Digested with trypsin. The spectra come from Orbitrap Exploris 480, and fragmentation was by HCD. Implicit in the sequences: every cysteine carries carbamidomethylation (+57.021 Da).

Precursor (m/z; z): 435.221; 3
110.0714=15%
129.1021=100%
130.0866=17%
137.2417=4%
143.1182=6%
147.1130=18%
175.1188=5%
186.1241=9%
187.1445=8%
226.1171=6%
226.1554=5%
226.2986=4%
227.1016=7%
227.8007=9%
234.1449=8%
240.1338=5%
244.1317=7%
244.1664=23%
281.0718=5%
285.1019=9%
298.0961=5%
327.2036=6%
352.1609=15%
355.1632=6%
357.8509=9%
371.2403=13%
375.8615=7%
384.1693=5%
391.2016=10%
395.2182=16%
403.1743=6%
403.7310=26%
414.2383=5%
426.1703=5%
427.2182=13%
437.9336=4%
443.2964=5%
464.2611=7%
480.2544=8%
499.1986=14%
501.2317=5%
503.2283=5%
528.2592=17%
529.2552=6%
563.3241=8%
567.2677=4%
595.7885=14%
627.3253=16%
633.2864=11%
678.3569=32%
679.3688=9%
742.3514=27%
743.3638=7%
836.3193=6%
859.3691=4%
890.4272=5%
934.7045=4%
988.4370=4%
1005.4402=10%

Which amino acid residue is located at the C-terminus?
Lysine, i.e. K.

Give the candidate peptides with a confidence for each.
{"LGKDEKDQNEK": "99%"}

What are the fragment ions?
y1-H2O+	129.10
y1-NH3+	130.09
a2+	143.12
y1+	147.11
b4+	414.24
y4-NH3+	501.23
y8++	503.23
y9++	567.27
y10++	595.79
y5+	633.29
y6-H2O+	743.36
y7+	890.43
y8-NH3+	988.44
y8+	1005.44
Likely co-fragmented peptide: KDVHM[+15.9949]PK [z=2] - b2+ 244.13, y2+ 244.17, y3+ 391.20, b4+ 480.25, y4+ 528.26, y5+ 627.33